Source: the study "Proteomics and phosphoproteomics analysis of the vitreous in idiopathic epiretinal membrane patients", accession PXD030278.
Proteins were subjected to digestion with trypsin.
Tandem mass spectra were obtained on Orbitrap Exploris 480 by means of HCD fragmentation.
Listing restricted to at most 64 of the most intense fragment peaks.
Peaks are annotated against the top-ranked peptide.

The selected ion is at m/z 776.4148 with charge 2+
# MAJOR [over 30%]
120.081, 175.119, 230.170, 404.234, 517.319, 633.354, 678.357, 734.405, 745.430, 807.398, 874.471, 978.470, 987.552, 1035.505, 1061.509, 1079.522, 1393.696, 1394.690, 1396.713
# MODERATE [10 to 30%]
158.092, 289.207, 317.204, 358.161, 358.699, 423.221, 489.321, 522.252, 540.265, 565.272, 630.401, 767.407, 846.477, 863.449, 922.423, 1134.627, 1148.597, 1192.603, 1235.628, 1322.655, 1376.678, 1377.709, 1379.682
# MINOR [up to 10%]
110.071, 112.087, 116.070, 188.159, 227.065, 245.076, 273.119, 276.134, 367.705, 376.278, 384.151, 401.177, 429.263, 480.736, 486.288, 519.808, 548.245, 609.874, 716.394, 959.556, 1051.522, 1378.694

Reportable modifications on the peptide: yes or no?
Yes. What should be reported: a TMT 6/10/11-plex tag on the N-terminus.

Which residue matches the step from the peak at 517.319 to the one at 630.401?
Subtraction gives 113.082, which matches the residue mass of leucine or isoleucine (L/I) (113.084).

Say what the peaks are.
112.087 = Imm-R-17, 120.081 = Imm-F, 158.092 = y1-17, 175.119 = y1, 227.065 = internal-DE-18, 230.170 = whole tag, 245.076 = internal-DE, 273.119 = y2-17, 276.134 = internal-FQ, 289.207 = a1, 317.204 = b1, 358.161 = internal-IDE, 401.177 = y3-17, 404.234 = b2, 489.321 = a3, 517.319 = b3, 548.245 = y4-17, 565.272 = y4, 630.401 = b4, 678.357 = y5, 745.430 = b5, 767.407 = precursor-18^2+, 807.398 = y6, 846.477 = a6, 874.471 = b6, 922.423 = y7, 959.556 = a7, 987.552 = b7, 1035.505 = y8, 1134.627 = b8, 1148.597 = y9, 1235.628 = y10, 1377.709 = b10

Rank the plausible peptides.
(+229.16)-SSIIDELFQDR
Certainty: 0.99
Lower-ranked matches: none